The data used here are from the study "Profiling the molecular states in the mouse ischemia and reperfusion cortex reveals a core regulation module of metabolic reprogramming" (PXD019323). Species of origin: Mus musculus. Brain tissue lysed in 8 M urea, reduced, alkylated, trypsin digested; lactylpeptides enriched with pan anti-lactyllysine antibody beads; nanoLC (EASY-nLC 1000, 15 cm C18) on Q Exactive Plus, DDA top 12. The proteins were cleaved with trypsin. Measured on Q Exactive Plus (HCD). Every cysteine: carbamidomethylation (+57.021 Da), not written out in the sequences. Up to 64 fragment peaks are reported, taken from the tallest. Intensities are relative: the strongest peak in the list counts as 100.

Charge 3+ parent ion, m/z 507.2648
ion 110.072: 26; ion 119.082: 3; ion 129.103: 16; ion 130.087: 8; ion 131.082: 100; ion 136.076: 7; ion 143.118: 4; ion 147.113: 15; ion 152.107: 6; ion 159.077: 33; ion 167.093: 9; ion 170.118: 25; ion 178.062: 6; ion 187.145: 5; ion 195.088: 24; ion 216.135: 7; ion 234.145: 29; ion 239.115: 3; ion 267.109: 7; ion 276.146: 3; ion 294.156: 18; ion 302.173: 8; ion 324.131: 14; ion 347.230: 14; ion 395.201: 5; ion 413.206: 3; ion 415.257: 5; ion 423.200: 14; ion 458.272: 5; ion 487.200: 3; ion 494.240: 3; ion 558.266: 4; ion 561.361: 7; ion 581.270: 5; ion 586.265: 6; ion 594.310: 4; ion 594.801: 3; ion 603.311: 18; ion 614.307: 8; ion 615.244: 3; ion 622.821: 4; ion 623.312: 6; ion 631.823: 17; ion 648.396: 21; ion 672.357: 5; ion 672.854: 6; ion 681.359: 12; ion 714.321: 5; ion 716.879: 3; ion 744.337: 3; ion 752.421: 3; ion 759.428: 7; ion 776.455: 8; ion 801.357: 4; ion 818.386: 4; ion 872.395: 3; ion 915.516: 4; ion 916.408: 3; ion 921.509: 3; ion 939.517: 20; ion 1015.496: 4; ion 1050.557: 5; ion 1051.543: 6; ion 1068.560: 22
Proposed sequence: SAVGHEYQSK(+86.04)LSK (90%)
Mods: hydroxyisobutyrylation on K10
Chemical formula: C66H106N18O23
Monoisotopic mass: 1518.7678 Da
Mass error: +3.1 ppm
Intensity explained: 82%
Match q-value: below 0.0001
Organism: Mus musculus
Order taken from the database: none
Peak annotations: [(110.07, "imm(H)"), (129.10, "y1-H2O"), (130.09, "y1-NH3"), (131.08, "a2"), (136.08, "imm(Y)"), (147.11, "y1"), (159.08, "b2"), (167.09, "int GH-CO"), (195.09, "int GH"), (216.14, "y2-H2O"), (234.15, "y2"), (239.12, "int HE-CO"), (267.11, "int HE"), (294.16, "int VGH"), (302.17, "int SK(+86.04)"), (324.13, "int GHE"), (347.23, "y3"), (415.26, "int SK(+86.04)L"), (423.20, "int VGHE"), (561.36, "y4"), (581.27, "b6"), (594.31, "y9-H2O^2"), (594.80, "y9-NH3^2"), (603.31, "y9^2"), (622.82, "y10-H2O^2"), (623.31, "y10-NH3^2"), (631.82, "y10^2"), (648.40, "y5"), (672.36, "y11-H2O^2"), (672.85, "y11-H2O^2 iso1"), (681.36, "y11^2"), (716.88, "y12^2"), (744.34, "b7"), (759.43, "y6-NH3"), (776.46, "y6"), (872.40, "b8"), (921.51, "y7-H2O"), (939.52, "y7"), (1050.56, "y8-H2O"), (1051.54, "y8-NH3"), (1068.56, "y8")]